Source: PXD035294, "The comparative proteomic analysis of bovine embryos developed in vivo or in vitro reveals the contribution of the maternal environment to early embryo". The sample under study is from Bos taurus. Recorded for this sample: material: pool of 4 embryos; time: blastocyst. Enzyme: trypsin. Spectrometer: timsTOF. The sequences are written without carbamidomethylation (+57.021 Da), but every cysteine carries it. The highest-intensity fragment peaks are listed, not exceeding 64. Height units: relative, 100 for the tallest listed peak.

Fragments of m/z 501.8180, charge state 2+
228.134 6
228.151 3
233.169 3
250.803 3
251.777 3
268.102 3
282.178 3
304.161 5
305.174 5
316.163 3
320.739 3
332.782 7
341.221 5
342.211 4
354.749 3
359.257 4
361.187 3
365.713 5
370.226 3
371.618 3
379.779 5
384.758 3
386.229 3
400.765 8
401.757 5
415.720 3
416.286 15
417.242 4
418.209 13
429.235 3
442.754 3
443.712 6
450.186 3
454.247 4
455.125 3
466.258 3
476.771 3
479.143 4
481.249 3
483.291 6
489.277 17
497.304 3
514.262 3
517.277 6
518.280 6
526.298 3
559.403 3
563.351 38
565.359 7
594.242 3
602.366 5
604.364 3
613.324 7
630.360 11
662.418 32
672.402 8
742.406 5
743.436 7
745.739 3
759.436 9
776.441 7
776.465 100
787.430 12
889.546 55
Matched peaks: int LN 228.134 | y5++ 282.178 | int VFG 304.161 | b3 341.221 | y3 359.257 | int NVF 361.187 | y4 416.286 | int NVFG 418.209 | y5 563.351 | y6 662.418 | b7 743.436 | y7-NH3 759.436 | y7 776.465 | y8 889.546
Leading candidate: ILNVFGVIK
Posterior probability: 99%
Mods: none | Chemical formula: C49H83N11O11 | Calculated monoisotopic mass: 1001.6274 Da | Precursor error: -5.9 ppm | Intensity explained: 56% | From protein: Transferrin receptor protein 1 (TFRC, A0AAA9U1C1) | Location: 432-440 | Measured neutral mass: 1001.621 Da